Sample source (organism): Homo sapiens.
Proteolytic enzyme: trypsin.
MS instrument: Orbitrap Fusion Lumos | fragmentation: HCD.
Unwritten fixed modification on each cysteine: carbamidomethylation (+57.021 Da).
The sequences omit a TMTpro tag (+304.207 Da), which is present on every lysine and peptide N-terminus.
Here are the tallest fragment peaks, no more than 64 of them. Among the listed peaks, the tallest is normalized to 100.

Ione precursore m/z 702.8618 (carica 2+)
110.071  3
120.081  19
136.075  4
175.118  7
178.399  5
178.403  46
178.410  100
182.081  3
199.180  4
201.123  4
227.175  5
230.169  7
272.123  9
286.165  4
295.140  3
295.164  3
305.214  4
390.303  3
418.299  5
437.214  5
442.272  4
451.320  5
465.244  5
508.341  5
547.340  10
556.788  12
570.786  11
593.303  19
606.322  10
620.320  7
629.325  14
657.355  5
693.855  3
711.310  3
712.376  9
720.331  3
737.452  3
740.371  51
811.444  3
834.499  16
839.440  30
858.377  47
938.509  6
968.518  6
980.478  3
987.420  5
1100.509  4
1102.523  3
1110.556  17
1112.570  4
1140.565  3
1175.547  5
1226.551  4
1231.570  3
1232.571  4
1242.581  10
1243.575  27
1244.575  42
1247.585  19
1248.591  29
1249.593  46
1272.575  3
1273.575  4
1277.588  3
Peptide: CAGFVVGDLY (confidence 99%)
PTMs: only the fixed ones | Explained intensity: 24% | Bonds covered: 7 of 9 | Protein: Peroxisomal ATPase PEX6 (PEX6, Q13608) | Location: 627-636 | Precursor neutral mass: 1403.709 Da | Termini: one end was not made by the enzyme | Order not shown by the fragments: A2-G3, G7-D8
Matched peaks:
  120.08 imm(F)
  136.08 imm(Y)
  182.08 y1+
  272.12 VGD internal
  295.16 y2+
  305.21 tag ion
  465.24 b1+
  593.30 b3+
  693.86 parent-H2O++
  712.38 a4+
  740.37 b4+
  811.44 a5+
  839.44 b5+
  938.51 b6+
  1110.56 b8+